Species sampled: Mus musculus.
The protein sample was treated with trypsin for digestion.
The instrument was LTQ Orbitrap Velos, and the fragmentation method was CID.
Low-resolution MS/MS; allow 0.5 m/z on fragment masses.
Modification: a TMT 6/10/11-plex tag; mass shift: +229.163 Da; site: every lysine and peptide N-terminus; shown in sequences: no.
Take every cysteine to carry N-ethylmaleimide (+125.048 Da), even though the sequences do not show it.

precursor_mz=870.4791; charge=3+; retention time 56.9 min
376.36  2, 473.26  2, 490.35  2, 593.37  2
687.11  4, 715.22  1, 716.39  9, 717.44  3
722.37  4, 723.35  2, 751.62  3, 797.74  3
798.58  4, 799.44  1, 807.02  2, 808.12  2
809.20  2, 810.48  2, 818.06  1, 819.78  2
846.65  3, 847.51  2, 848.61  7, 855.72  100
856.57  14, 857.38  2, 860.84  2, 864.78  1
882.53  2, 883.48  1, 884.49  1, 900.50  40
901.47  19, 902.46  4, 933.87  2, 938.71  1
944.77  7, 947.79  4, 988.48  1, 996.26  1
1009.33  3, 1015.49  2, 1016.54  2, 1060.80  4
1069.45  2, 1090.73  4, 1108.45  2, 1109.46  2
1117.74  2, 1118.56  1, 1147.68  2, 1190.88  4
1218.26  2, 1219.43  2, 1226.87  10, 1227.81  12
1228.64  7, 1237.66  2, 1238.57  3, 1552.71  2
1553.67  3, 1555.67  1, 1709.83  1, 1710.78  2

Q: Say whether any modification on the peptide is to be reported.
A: None.

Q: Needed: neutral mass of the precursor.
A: 2608.415 Da. Working: subtract the proton mass 1.00728 from the m/z, then multiply by 3.

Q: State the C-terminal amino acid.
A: Lysine, K.

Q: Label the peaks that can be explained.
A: 490.35 -> y2 +NK | 716.39 -> y4 +PE | 900.50 -> y6 +PS | 1015.49 -> y7 +D | 687.11 -> y8++ +K | 751.62 -> y9++ +E | 808.12 -> y10++ +L | 944.77 -> y12++ +SW | 1009.33 -> y13++ +E | 722.37 -> b4 | 1237.66 -> b8 | 855.72 -> b10++ +KD | 947.79 -> b12++ +PS | 1060.80 -> b14++ +PE | 1117.74 -> b15++ +N | 473.26 -> y2-NH3 | 846.65 -> b10-H2O++ | 717.44 -> y4 M+1 | 723.35 -> b4 M+1 | 901.47 -> y6 M+1 | 1016.54 -> y7 M+1

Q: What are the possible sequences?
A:
- SLYESWLEKDPSPENK	99%

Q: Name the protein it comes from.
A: N-acetylated-alpha-linked acidic dipeptidase 2 (Naalad2, Q9CZR2), residues 482 to 497.